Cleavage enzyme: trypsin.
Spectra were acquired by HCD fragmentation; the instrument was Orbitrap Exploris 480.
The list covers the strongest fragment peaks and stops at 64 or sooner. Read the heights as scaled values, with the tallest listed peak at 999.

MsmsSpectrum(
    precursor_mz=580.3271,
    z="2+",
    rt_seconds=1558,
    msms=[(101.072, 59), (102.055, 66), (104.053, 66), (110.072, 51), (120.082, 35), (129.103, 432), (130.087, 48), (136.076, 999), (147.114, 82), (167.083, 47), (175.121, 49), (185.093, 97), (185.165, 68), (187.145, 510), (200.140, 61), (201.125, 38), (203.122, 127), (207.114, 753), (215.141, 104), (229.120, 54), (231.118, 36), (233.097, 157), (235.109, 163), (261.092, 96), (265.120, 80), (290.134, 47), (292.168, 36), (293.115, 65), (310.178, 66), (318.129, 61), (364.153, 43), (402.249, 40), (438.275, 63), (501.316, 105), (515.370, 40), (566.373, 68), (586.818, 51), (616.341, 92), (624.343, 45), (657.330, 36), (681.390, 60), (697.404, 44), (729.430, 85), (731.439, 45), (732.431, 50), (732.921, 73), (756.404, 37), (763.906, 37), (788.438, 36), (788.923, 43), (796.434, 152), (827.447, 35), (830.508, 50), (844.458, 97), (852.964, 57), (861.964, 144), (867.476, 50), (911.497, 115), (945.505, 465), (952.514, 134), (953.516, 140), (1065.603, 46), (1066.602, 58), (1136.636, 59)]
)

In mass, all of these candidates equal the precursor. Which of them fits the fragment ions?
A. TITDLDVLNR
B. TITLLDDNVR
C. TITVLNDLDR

A: TITDLDVLNR. Ion types: b and y; matched: 8 for A, 4 for B and 4 for C.

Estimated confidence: 90%
Ions assigned: y1 at 175.121, a2 at 187.145, b2 at 215.141, y3 at 402.249, y4 at 501.316, y5 at 616.341, y6 at 729.430, y7 at 844.458, y8 at 945.505
Probably mixed in: AYEMVEEAKQALGVDDKKYK, 4+, precursor 579.55. Ions: y1 at 147.114, b2 at 235.109, y2 at 310.178, b3 at 364.153, y3 at 438.275, y4 at 566.373, y8 at 952.514, y9 at 1065.603, y10 at 1136.636